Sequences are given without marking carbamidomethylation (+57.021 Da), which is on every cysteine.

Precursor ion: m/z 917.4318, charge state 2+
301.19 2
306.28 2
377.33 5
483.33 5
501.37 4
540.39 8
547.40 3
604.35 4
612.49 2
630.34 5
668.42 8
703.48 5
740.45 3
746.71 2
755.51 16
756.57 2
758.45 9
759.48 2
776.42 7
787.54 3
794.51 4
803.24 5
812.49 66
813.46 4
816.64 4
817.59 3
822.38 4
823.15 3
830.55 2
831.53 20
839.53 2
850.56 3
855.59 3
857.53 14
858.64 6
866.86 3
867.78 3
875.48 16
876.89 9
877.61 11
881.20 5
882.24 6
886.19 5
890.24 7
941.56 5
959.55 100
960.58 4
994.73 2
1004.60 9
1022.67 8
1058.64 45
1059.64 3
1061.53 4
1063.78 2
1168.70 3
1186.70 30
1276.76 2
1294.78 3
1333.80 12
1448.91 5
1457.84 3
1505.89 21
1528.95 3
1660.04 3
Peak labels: 959.55 = y8, 812.49 = y7, 1058.64 = y9, 1186.70 = y10, 1505.89 = y13, 831.53 = y15++, 755.51 = y6, 875.48 = b9, 857.53 = b9-H2O, 1333.80 = y11, 758.45 = b8-H2O, 1004.60 = b10-H2O, 1022.67 = b10, 776.42 = b8, 858.64 = b9-H2O isotope, 803.24 = y14++, 1448.91 = y12, 630.34 = b7-H2O, 483.33 = b6-H2O, 941.56 = y8-H2O, 960.58 = y8 isotope, 794.51 = y7-H2O, 501.37 = b6, 813.46 = y7 isotope, 1061.53 = b11-H2O, 1059.64 = y9 isotope, 1168.70 = y10-H2O, 756.57 = y6 isotope
Possible identities:
1. TAGVGDFQVFGAQYAM(ox)R	99%
Mods: oxidation on M16
Formula: C81H120N22O25S
Monoisotopic mass: 1832.8516 Da
Error: -1.4 ppm
Explained intensity: 76%
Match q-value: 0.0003
Precursor neutral mass: 1832.849 Da
Order taken from the database: T1-A2, A12-R17

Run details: The enzyme used for digestion was trypsin. Fragments were measured at unit resolution, so match them within 0.5 m/z.